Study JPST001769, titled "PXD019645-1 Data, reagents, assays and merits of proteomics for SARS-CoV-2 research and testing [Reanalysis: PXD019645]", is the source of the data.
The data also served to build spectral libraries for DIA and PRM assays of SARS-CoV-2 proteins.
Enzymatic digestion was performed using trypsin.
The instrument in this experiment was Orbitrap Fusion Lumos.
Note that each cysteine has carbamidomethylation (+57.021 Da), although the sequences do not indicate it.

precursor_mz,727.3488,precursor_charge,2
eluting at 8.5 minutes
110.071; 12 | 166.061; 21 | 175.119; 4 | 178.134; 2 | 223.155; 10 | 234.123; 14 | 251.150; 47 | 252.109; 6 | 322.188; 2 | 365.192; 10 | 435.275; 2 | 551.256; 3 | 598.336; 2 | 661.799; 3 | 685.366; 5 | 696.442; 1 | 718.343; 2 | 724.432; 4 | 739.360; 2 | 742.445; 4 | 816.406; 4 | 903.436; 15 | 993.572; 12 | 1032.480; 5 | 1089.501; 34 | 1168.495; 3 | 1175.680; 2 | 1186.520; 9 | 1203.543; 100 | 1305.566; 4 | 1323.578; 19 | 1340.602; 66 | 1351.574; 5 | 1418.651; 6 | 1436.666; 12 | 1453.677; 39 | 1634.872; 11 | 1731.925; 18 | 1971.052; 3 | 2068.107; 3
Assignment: IHNGESMSYLFR (confident)
Molecular formula: C64H96N18O19S
Monoisotopic mass: 1452.6820 Da
Matched intensity: 76%
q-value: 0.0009
Order taken from the database: none
Peak identities: 175.119 (y1), 322.188 (y2), 435.275 (y3), 598.336 (y4), 685.366 (y5), 816.406 (y6), 903.436 (y7), 1032.480 (y8), 1089.501 (y9), 1203.543 (y10), 1340.602 (y11), 251.150 (b2), 365.192 (b3), 551.256 (b5), 1186.520 (y10-NH3), 1323.578 (y11-NH3), 661.799 (y11-H2O 2+), 223.155 (a2), 718.343 (precursor-H2O 2+), 1453.677 (precursor), 252.109 (internal HN), 110.071 (imm(H))